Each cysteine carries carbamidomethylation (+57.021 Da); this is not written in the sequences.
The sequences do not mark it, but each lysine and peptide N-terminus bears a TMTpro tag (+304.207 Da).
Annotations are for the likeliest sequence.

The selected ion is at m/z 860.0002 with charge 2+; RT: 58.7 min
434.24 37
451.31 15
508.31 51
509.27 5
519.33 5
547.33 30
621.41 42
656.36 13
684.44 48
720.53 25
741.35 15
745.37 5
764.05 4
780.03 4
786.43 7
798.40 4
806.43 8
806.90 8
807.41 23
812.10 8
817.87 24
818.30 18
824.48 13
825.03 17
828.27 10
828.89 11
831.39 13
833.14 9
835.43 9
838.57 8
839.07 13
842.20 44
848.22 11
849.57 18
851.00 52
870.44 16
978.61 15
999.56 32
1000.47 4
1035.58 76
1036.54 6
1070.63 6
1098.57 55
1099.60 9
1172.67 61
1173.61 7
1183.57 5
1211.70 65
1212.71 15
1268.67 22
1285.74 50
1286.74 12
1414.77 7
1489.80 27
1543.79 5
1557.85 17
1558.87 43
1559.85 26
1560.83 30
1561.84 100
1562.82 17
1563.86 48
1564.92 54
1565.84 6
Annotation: 451.31 = y1+ +K; 508.31 = y2+ +G; 621.41 = y3+ +L; 720.53 = y4+ +V; 849.57 = y5+ +E; 978.61 = y6+ +E; 1035.58 = y7+ +G; 1172.67 = y8+ +H; 1285.74 = y9+ +L; 434.24 = b1+ +E; 547.33 = b2+ +L; 684.44 = b3+ +H; 741.35 = b4+ +G; 870.44 = b5+ +E; 999.56 = b6+ +E; 1098.57 = b7+ +V; 1211.70 = b8+ +L; 1268.67 = b9+ +G; 519.33 = a2+; 656.36 = a3+; 1070.63 = a7+; 1183.57 = a8+; 851.00 = p-H2O++; 509.27 = y2+ isotope; 1000.47 = b6+ isotope; 1036.54 = y7+ isotope; 1099.60 = b7+ isotope; 1173.61 = y8+ isotope; 1212.71 = b8+ isotope; 1286.74 = y9+ isotope
Suggested sequence: ELHGEEVLGK
Conf.: 0.99
PTMs: only the fixed ones
Formula: C64[13C]14H129N15[15N]4O23
Mass error: -0.1 ppm
Matched intensity: 55%
Taxon: Streptomyces formicae

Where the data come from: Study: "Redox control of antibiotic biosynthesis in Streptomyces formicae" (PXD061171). This sample is of Streptomyces formicae origin. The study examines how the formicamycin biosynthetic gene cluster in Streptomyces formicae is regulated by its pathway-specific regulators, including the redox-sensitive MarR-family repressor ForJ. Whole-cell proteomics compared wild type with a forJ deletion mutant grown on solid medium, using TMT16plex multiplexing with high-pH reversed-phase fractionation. Protease: trypsin. The instrument was Orbitrap Eclipse, and the fragmentation method was CID. Expect fragment mass errors of up to 0.5 m/z.